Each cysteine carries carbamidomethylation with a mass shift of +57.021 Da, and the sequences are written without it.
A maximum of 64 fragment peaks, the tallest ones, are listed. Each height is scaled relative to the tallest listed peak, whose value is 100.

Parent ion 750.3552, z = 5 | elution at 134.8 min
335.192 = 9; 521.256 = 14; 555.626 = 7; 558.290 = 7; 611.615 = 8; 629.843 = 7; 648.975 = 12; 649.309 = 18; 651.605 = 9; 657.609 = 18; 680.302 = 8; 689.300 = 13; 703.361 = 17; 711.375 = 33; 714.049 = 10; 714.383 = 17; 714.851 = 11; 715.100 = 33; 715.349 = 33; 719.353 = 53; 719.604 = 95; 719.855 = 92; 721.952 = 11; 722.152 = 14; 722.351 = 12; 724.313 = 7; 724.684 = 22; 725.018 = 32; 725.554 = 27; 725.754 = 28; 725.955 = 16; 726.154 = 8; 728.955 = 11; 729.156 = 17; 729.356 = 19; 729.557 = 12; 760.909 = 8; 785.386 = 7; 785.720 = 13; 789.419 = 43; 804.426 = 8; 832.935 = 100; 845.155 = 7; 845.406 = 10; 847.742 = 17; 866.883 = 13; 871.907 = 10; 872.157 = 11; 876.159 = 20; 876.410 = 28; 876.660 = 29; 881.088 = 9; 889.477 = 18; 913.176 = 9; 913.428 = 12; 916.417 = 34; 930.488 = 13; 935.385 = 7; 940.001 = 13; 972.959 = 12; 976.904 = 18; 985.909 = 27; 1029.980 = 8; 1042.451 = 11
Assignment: VFSHPQDCAQHLM(+31.99)NGDTLSGVYTIFLNGELSHK (0.30)
Measured neutral mass: 3746.740 Da
Annotated peaks:
335.192 = 9 "none"; 521.256 = 14 "none"; 555.626 = 7 "y(15)+++"; 558.290 = 7 "none"; 611.615 = 8 "none"; 629.843 = 7 "y(11)++"; 648.975 = 12 "none"; 649.309 = 18 "none"; 651.605 = 9 "none"; 657.609 = 18 "b(17)+++"; 680.302 = 8 "none"; 689.300 = 13 "none"; 703.361 = 17 "none"; 711.375 = 33 "y(12)++"; 714.049 = 10 "none"; 714.383 = 17 "none"; 714.851 = 11 "none"; 715.100 = 33 "none"; 715.349 = 33 "none"; 719.353 = 53 "none"; 719.604 = 95 "none"; 719.855 = 92 "none"; 721.952 = 11 "none"; 722.152 = 14 "none"; 722.351 = 12 "none"; 724.313 = 7 "b(19)+++"; 724.684 = 22 "none"; 725.018 = 32 "none"; 725.554 = 27 "none"; 725.754 = 28 "none"; 725.955 = 16 "none"; 726.154 = 8 "none"; 728.955 = 11 "none"; 729.156 = 17 "none"; 729.356 = 19 "none"; 729.557 = 12 "none"; 760.909 = 8 "y(13)++"; 785.386 = 7 "none"; 785.720 = 13 "none"; 789.419 = 43 "y(14)++"; 804.426 = 8 "none"; 832.935 = 100 "y(15)++"; 845.155 = 7 "none"; 845.406 = 10 "none"; 847.742 = 17 "none"; 866.883 = 13 "none"; 871.907 = 10 "none"; 872.157 = 11 "none"; 876.159 = 20 "none"; 876.410 = 28 "none"; 876.660 = 29 "none"; 881.088 = 9 "none"; 889.477 = 18 "y(16)++"; 913.176 = 9 "none"; 913.428 = 12 "none"; 916.417 = 34 "none"; 930.488 = 13 "none"; 935.385 = 7 "b(16)++"; 940.001 = 13 "y(17)++"; 972.959 = 12 "none"; 976.904 = 18 "b(17)-H2O++"; 985.909 = 27 "b(17)++"; 1029.980 = 8 "none"; 1042.451 = 11 "none"

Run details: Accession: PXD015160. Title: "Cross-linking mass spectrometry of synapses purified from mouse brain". Sampled organism(s): Mus musculus. Recorded for this sample: material: hippocampal synaptosomes; treatment: DSSO cross-linking. Peptides were produced with trypsin as the protease. How were the spectra acquired? On LTQ Orbitrap, using CID.